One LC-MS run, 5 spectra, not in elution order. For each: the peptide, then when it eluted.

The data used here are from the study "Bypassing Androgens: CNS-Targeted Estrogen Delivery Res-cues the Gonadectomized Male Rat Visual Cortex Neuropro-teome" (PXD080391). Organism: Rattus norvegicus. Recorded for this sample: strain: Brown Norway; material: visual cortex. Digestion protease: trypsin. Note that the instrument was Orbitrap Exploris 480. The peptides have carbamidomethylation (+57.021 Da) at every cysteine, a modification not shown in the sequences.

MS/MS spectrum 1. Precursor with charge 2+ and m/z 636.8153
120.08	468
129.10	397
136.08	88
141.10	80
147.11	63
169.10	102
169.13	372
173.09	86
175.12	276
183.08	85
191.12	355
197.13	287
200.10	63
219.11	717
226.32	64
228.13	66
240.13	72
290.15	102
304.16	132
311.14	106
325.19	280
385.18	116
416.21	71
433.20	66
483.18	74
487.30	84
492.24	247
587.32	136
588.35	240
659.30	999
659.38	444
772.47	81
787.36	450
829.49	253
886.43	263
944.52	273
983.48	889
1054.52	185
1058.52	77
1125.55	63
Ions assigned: 175.12 y(1) | 304.16 y(2) | 433.20 y(3) | 659.30 y(5) | 787.36 y(6) | 886.43 y(7) | 983.48 y(8) | 492.24 y(8)++ | 1054.52 y(9) | 1125.55 y(10) | 219.11 b(2) | 290.15 b(3) | 385.18 y(6)-H2O++ | 191.12 a(2) | 141.10 int(AP-CO) | 169.10 int(AP) | 169.13 int(PV-CO) | 197.13 int(PV) | 228.13 int(VQ) | 240.13 int(AAP) | 325.19 int(PVQ) | 120.08 immonium F
Proposed sequence: FAAPVQPEEER
Confidence: 99%
Apparently also in the isolation window: EAQDGLATAQLR/2 at m/z 636.83, with 487.30 y(4) | 588.35 y(5) | 659.38 y(6) | 772.47 y(7) | 829.49 y(8) | 944.52 y(9)
Recorded at 41.3 min

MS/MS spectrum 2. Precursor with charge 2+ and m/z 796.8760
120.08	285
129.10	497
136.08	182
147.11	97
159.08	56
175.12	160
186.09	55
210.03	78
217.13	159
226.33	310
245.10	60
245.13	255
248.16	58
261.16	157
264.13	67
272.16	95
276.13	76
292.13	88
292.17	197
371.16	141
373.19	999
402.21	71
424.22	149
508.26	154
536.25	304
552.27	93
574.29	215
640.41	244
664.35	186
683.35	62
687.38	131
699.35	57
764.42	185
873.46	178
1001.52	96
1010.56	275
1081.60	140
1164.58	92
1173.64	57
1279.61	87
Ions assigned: 175.12 y(1) | 574.29 y(5) | 687.38 y(6) | 873.46 y(7) | 1001.52 y(8) | 1164.58 y(9) | 1279.61 y(10) | 186.09 b(2) | 136.08 immonium Y
Proposed sequence: NAQDYQWIGLNDR
Confidence: 99%
Recorded at 65.0 min

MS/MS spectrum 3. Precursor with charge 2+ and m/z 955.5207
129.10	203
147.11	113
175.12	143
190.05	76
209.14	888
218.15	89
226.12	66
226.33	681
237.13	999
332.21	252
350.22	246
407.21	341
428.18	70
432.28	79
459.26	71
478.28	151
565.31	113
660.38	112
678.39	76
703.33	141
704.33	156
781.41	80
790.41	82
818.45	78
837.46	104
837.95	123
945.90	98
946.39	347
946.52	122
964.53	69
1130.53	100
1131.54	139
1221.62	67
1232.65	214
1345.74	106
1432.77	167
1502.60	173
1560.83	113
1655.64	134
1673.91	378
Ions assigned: 147.11 y(1) | 218.15 y(2) | 432.28 y(4) | 946.52 y(8) | 1232.65 y(11) | 1345.74 y(12) | 1432.77 y(13) | 1560.83 y(14) | 1673.91 y(15) | 837.46 y(15)++ | 237.13 b(2) | 350.22 b(3) | 478.28 b(4) | 565.31 b(5) | 678.39 b(6) | 964.53 b(9) | 1221.62 b(11) | 790.41 b(14)++ | 129.10 y(1)-H2O | 332.21 b(3)-H2O | 660.38 b(6)-H2O | 781.41 b(14)-H2O++ | 209.14 a(2) | 837.95 y(15)++ M+1
Proposed sequence: HVIQSISAQQEKETIAK
Confidence: 99%
Recorded at 34.2 min

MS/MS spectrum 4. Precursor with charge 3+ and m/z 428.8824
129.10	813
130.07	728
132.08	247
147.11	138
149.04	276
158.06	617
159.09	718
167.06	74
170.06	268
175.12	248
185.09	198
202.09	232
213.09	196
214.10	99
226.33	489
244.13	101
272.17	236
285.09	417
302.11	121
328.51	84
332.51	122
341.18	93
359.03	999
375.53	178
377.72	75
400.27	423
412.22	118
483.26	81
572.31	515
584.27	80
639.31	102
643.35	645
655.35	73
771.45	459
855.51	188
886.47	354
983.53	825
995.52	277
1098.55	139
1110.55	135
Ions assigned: 175.12 y(1) | 272.17 y(2) | 400.27 y(3) | 572.31 y(5) | 643.35 y(6) | 771.45 y(7) | 886.47 y(8) | 983.53 y(9) | 328.51 y(9)+++ | 1098.55 y(10) | 302.11 b(2) | 377.72 y(7)-NH3++ | 483.26 y(9)-H2O++ | 341.18 int(PDK) | 412.22 int(PDKA) | 584.27 int(PDKAGD) | 159.09 immonium W
Proposed sequence: WDPDKAGDKPR
Confidence: 99%
Recorded at 20.6 min

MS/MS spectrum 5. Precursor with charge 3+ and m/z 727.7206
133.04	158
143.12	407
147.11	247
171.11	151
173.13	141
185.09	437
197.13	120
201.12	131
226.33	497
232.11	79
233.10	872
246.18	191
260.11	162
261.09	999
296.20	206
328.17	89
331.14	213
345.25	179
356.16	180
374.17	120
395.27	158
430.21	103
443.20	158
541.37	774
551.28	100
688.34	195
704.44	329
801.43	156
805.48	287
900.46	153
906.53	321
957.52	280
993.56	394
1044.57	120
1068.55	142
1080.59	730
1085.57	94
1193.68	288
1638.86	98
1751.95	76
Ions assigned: 147.11 y(1) | 551.28 y(4) | 688.34 y(5) | 801.43 y(6) | 957.52 y(8) | 1085.57 y(9) | 1638.86 y(15) | 1751.95 y(16) | 171.11 b(2) | 331.14 b(3) | 430.21 b(4) | 900.46 b(9) | 1068.55 y(9)-NH3 | 143.12 a(2) | 133.04 immonium C(cam)
Proposed sequence: AVCVLKGDGPVQGVIHFEQK
Confidence: 99%
Apparently also in the isolation window: EMLSSTTYPVVVK/2 at m/z 727.38, with 246.18 y(2) | 261.09 b(2) | 345.25 y(3) | 374.17 b(3) | 541.37 y(5) | 704.44 y(6) | 805.48 y(7) | 906.53 y(8) | 993.56 y(9) | 1080.59 y(10) | 1193.68 y(11)
Recorded at 59.1 min